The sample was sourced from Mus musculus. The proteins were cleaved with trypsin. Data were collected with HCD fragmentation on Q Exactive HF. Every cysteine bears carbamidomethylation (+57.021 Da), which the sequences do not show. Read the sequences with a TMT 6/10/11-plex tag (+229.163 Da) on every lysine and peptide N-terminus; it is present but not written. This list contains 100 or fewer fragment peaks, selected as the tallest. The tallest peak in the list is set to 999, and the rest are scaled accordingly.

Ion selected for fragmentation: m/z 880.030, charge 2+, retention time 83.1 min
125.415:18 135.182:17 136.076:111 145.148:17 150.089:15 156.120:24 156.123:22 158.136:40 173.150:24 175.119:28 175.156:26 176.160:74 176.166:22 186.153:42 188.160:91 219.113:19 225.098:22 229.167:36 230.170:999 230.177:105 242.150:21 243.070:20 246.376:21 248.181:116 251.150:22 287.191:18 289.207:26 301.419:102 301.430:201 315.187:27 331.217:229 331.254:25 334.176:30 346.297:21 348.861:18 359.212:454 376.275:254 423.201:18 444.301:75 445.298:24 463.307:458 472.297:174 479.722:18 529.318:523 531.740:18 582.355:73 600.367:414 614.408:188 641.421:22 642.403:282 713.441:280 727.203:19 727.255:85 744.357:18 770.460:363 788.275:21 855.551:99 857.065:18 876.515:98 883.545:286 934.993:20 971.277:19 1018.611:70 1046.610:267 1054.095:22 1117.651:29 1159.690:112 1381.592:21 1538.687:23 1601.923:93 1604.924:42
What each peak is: 376.275 is y1 +K | 463.307 is y2 +S | 600.367 is y3 +H | 876.515 is y5 +YL | 1117.651 is y8 +AGL | 359.212 is b1 +E | 472.297 is b2 +L | 529.318 is b3 +G | 642.403 is b4 +I | 713.441 is b5 +A | 770.460 is b6 +G | 883.545 is b7 +L | 1046.610 is b8 +Y | 1159.690 is b9 +L | 445.298 is y2-H2O | 582.355 is y3-H2O | 331.217 is a1 | 444.301 is a2 | 614.408 is a4 | 855.551 is a7 | 1018.611 is a8 | 225.098 is internal-HS | 242.150 is internal-GIA | 251.150 is internal-LH | 334.176 is internal-GLY | 136.076 is imm. Y | 230.170 is cleaved tag
Proposed sequence: ELGIAGLYLHSK, 0.99
Elemental formula: C76[13C]8H137N17[15N]2O21; Monoisotopic mass: 1758.0446 Da; Share of listed intensity explained: 78%; Cleavages seen: 11 of 11; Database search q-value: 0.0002; Neutral mass: 1758.045 Da; Residues whose order the peaks leave open: none